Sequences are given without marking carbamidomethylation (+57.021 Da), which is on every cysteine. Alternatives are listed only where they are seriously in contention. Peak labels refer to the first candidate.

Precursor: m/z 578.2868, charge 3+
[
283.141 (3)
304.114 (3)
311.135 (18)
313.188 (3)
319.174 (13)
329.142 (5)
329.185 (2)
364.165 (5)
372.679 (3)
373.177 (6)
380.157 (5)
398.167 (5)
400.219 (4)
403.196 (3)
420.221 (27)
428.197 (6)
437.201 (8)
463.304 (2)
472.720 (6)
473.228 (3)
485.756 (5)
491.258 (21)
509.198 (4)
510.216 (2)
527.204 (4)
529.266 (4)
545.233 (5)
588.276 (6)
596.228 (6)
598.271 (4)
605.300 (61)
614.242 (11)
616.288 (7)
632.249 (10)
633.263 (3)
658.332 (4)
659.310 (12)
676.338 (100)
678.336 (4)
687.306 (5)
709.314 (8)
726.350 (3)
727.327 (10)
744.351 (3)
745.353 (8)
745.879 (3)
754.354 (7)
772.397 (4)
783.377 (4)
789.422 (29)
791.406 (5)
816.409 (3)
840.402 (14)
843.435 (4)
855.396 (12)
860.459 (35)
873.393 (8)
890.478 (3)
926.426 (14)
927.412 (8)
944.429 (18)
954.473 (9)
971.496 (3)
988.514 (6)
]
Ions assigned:
319.174,y3 +GSR
420.221,y4 +T
491.258,y5 +A
605.300,y6 +N
676.338,y7 +A
789.422,y8 +I
860.459,y9 +A
988.514,y10 +Q
329.142,b3 +EAQ
632.249,b6 +SES
873.393,b8 +LQ
944.429,b9 +A
403.196,y4-NH3
588.276,y6-NH3
658.332,y7-H2O
659.310,y7-NH3
772.397,y8-NH3
843.435,y9-NH3
971.496,y10-NH3
485.756,y10-H2O^2
311.135,b3-H2O
398.167,b4-H2O
527.204,b5-H2O
614.242,b6-H2O
727.327,b7-H2O
855.396,b8-H2O
926.426,b9-H2O
927.412,b9-NH3
304.114,int. SES
313.188,int. LQA
329.185,int. SLQ
400.219,int. SLQA
Best match: EAQSESLQAIANATGSR
Posterior probability: 0.99
Other candidates: none close
Modified residues: none
Molecular formula: C69H117N23O29
Mass error: -0.1 ppm
Backbone bonds with an ion: 10 of 16
Organism: Myxococcus xanthus
Observed mass: 1731.839 Da
Order not shown by the fragments: E1-Q3, S4-S6, G15-R17

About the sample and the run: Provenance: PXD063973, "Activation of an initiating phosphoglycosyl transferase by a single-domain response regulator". Sample species: Myxococcus xanthus DK 1622. Conditions of this sample: strain: DK1622 background; material: cells. Proteolysis: trypsin. Run on Orbitrap Exploris 480, fragmented with HCD.